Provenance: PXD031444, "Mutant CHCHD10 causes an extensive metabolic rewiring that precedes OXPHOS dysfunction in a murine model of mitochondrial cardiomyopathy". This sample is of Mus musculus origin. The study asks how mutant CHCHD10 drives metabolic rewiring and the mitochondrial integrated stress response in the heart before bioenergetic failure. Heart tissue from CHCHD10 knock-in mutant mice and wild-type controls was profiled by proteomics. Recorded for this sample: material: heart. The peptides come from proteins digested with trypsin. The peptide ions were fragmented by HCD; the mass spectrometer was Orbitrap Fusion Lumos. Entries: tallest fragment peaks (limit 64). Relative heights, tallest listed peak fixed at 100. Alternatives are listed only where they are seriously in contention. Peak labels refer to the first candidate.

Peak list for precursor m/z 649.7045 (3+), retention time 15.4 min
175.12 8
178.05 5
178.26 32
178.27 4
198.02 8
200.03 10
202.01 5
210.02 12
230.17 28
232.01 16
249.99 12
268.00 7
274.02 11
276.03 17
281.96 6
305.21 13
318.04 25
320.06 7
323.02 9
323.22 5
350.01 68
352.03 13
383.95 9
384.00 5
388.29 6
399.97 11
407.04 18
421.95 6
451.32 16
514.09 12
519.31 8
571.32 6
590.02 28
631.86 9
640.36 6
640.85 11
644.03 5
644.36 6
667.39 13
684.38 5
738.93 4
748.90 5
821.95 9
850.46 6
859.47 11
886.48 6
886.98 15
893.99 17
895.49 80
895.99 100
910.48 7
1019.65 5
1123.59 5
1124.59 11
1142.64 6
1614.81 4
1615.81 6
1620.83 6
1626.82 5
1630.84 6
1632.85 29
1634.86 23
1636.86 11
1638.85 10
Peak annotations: 451.32 y_1; 667.39 y_3; 910.48 y_5; 519.31 b_4++; 640.85 b_6++; 684.38 b_7++; 748.90 b_8++; 631.86 b_6-H2O++; 644.03 parent-NH3+++; 305.21 intact tag; 644.36 parent-NH3+++ isotope
Match: [TMTpro]-GK[TMTpro]NENESEK[TMTpro] (90%)
Mods: a TMTpro tag on the N-terminus, a TMTpro tag on K2 and a TMTpro tag on K9
Calculated mass: 1946.0891 Da
Precursor mass error: +1.3 ppm
Share of listed intensity explained: 11%
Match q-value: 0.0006
Precursor neutral mass: 1946.092 Da
Residues whose order the peaks leave open: G1-E4, N5-E6